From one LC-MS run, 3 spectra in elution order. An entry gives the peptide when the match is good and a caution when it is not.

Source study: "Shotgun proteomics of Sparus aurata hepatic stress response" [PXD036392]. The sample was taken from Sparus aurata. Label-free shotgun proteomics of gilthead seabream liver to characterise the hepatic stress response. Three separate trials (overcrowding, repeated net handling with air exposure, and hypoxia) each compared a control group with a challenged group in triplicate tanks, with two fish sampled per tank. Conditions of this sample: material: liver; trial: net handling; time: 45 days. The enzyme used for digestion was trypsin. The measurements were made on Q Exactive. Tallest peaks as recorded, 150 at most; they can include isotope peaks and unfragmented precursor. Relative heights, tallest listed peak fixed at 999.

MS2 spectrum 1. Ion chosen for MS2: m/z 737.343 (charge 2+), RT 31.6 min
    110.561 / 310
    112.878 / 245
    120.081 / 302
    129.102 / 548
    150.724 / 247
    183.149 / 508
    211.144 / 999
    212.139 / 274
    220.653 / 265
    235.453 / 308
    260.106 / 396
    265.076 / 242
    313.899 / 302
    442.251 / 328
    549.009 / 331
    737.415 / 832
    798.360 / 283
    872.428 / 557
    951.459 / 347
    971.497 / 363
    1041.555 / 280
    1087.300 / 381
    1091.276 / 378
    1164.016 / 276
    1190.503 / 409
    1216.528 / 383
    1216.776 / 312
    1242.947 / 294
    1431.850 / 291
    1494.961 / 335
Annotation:
  872.428 y7
  971.497 y8
  260.106 b2
  1190.503 b10
  129.102 y1-H2O
  798.360 b7-H2O
Best candidate: VC(+57.02)NEVVDTC(+57.02)LHK, 0.90
Elemental formula: C60H100N18O21S2; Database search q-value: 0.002; Source protein: protein-serine/threonine phosphatase (PPM1B, A0A671XYF4); Species: Sparus aurata; Observed mass: 1472.671 Da; Stretches of unproven order: V1-C2, N3-E4, V6-L10, H11-K12

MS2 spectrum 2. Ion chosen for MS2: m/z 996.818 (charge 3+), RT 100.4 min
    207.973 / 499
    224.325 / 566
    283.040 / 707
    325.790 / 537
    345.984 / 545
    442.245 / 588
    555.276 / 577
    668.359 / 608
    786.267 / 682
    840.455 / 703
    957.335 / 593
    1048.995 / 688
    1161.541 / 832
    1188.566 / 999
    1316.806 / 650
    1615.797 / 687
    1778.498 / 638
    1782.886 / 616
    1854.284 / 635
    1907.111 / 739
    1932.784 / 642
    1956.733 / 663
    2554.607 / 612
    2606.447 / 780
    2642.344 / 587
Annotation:
  840.455 y8
  1188.566 y11
  1615.797 y16
  555.276 b6
  668.359 b7
Best candidate: VGDSPVIGAGGYADNLSGAVSC(+57.02)TGHGESILK, 0.60
Observed mass: 2987.432 Da

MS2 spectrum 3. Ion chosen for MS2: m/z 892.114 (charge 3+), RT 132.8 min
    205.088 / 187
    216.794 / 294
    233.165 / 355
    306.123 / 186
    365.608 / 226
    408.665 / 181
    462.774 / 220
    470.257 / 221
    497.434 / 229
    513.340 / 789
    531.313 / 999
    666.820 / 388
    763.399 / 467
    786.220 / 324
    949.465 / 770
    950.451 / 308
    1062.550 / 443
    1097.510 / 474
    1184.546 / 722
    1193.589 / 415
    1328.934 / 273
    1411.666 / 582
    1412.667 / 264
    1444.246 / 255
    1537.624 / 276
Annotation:
  531.313 y5
  949.465 y9
  1062.550 y10
  1193.589 y11
Best candidate: GLQVVEHAC(+57.02)SVTSLMLGETMPSVTK, 0.60
Observed mass: 2673.320 Da